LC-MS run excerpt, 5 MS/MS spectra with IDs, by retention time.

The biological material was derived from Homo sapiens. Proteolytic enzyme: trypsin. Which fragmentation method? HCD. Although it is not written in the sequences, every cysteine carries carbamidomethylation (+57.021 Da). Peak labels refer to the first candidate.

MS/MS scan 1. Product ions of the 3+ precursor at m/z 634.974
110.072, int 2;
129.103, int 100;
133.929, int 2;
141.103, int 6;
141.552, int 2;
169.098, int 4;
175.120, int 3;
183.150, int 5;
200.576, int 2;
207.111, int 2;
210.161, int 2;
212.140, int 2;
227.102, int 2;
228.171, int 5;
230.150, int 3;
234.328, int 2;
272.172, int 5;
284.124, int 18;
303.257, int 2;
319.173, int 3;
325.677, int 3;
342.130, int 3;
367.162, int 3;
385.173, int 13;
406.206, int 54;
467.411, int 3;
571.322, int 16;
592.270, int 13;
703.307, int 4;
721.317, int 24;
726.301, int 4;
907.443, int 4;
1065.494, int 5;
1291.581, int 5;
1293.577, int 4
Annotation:
y(1) 175.120
y(3) 319.173
y(4) 406.206
y(6) 592.270
y(7) 721.317
y(10) 1065.494
y(12) 1291.581
b(2) 228.171
y(7)-18 703.307
b(2)-18 210.161
internal-PAD 284.124
internal-PQ(+0.98)D 342.130
internal-PADT 385.173
Candidate sequences:
#1 KVPADTPQ(+0.98)DTKEADSGSR [90%]

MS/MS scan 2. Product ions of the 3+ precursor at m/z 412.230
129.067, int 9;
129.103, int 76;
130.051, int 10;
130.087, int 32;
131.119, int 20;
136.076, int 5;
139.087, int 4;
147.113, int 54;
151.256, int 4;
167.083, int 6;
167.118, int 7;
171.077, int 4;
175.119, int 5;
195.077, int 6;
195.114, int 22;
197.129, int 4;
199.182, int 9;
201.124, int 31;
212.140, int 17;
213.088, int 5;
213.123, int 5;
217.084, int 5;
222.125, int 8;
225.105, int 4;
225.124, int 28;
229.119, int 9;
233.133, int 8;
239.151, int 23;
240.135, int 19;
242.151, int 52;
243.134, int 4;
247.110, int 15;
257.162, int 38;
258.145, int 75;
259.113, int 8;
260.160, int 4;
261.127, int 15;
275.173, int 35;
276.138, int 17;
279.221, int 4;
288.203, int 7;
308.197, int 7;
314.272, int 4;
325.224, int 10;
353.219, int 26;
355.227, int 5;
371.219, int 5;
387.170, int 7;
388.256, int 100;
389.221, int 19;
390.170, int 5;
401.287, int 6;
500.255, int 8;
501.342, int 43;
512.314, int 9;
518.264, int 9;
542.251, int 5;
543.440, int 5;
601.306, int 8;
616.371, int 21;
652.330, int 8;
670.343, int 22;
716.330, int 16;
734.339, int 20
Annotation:
y(1) 147.113
y(2) 275.173
y(3) 388.256
y(4) 501.342
y(5) 616.371
b(2) 276.138
b(3) 389.221
b(3)^2 195.114
b(4) 518.264
b(6) 734.339
y(1)-18 129.103
y(1)-17 130.087
y(2)-18 257.162
y(2)-17 258.145
b(2)-64 212.140
b(2)-17 259.113
b(3)-64 325.224
b(4)-18 500.255
b(5)-18 601.306
b(6)-64 670.343
b(6)-18 716.330
internal-DI-28 201.124
internal-TD 217.084
internal-IE-18 225.124
internal-DI 229.119
internal-M(+15.99)I-28 233.133
internal-LQ 242.151
internal-IE 243.134
internal-M(+15.99)I 261.127
internal-M(+15.99)IE 390.170
Candidate sequences:
#1 KM(+15.99)IETDILQK [99%]

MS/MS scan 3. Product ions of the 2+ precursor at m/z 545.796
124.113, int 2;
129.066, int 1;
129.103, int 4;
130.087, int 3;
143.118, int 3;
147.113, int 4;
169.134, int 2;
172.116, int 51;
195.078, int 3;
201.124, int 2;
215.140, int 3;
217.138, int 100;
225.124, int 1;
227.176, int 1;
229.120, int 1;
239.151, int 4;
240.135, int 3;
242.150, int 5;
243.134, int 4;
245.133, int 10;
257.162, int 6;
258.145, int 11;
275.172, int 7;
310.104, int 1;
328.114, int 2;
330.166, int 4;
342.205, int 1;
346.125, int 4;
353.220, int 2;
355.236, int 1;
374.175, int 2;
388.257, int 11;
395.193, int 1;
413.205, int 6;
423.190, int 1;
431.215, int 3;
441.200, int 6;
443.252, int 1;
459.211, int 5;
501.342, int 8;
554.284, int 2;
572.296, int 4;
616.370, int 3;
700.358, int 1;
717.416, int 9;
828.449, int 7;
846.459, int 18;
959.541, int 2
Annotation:
y(1) 147.113
y(2) 275.172
y(3) 388.257
y(4) 501.342
y(5) 616.370
y(6) 717.416
y(7) 846.459
y(8) 959.541
b(2) 245.133
b(3) 374.175
y(1)-18 129.103
y(1)-17 130.087
y(2)-18 257.162
y(2)-17 258.145
y(7)-18 828.449
a(2) 217.138
internal-DI-28 201.124
internal-IE-28 215.140
internal-IE-18 225.124
internal-IL 227.176
internal-DI 229.120
internal-LQ 242.150
internal-IE 243.134
internal-ETD-18 328.114
internal-TDI 330.166
internal-DIL 342.205
internal-ETD 346.125
internal-ILQ 355.236
internal-TDIL 443.252
internal-IETD 459.211
Candidate sequences:
#1 MIETDILQK [99%]

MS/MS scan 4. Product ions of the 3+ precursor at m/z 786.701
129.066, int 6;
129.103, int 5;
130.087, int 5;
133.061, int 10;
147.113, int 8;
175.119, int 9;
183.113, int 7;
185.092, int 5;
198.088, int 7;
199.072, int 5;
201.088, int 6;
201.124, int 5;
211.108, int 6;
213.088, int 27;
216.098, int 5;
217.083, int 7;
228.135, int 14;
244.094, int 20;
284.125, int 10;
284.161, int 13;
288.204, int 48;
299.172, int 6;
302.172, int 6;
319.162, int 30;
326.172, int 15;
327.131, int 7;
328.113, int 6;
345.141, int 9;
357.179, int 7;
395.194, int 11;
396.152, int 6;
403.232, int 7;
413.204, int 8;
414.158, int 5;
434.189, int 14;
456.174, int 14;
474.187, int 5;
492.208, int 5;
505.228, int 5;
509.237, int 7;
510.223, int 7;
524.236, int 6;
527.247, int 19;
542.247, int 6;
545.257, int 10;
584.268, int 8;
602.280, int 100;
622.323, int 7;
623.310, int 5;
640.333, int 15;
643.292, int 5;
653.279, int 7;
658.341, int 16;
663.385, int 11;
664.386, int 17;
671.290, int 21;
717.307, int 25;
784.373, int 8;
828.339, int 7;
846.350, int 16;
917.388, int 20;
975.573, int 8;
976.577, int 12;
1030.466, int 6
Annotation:
y(1) 147.113
y(3) 319.162
y(4) 434.189
y(5) 505.228
y(6) 602.280
y(7) 717.307
y(8) 846.350
y(9) 917.388
y(10) 1030.466
b(2) 244.094
b(3) 345.141
b(5) 545.257
b(6) 658.341
y(1)-18 129.103
y(1)-17 130.087
y(6)-18 584.268
y(8)-18 828.339
b(3)-18 327.131
b(3)-17 328.113
b(5)-18 527.247
b(6)-18 640.333
a(2) 216.098
internal-SL-18 183.113
internal-PD-28 185.092
internal-SE-18 199.072
internal-AE 201.088
internal-SL 201.124
internal-PD 213.088
internal-SE 217.083
internal-DPA 284.125
internal-TSL-18 284.161
internal-TSL 302.172
internal-IPD 326.172
internal-PDLS 413.204
internal-PADGD 456.174
internal-PDLSE 542.247
internal-PDLSEE 671.290
Candidate sequences:
#1 N(+0.98)QTSLIPDLSEELAEDPADGDK [85%]
#2 NQ(+0.98)TSLIPDLSEELAEDPADGDK [10%]

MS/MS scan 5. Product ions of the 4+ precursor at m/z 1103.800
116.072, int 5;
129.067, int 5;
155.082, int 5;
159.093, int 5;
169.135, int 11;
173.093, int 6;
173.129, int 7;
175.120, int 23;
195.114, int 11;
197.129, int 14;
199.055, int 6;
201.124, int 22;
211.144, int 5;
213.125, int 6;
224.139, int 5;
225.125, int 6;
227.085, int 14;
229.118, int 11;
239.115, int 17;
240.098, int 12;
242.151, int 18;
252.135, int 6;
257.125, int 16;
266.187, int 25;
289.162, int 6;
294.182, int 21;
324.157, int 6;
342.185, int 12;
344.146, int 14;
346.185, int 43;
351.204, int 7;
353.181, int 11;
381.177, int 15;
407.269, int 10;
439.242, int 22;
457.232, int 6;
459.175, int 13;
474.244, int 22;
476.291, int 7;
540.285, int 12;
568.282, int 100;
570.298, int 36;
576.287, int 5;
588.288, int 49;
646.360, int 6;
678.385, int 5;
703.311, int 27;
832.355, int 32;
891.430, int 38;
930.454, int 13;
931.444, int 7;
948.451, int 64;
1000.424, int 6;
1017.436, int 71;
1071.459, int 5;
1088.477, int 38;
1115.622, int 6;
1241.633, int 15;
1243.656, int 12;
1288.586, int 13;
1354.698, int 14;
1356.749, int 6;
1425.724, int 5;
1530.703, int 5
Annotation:
y(1) 175.120
y(2) 289.162
y(3) 346.185
y(4) 474.244
y(5) 588.288
y(6) 703.311
y(7) 832.355
y(9) 1017.436
y(10) 1088.477
y(12) 1288.586
b(3) 342.185
b(5) 570.298
b(12) 1243.656
b(13) 1356.749
y(9)-17 1000.424
y(10)-17 1071.459
internal-LAG 242.151
internal-GPP 252.135
internal-AGQ 257.125
internal-PPV 294.182
internal-EPP 324.157
internal-DLD 344.146
internal-GPPV 351.204
internal-PPEG 381.177
internal-PPVL 407.269
internal-LDDI 457.232
internal-DLDD 459.175
immonium W 159.093
Candidate sequences:
#1 MPLVEPPEGPPVLSLQQLEAWDLDDILQSLAGQEDNQGNR [90%]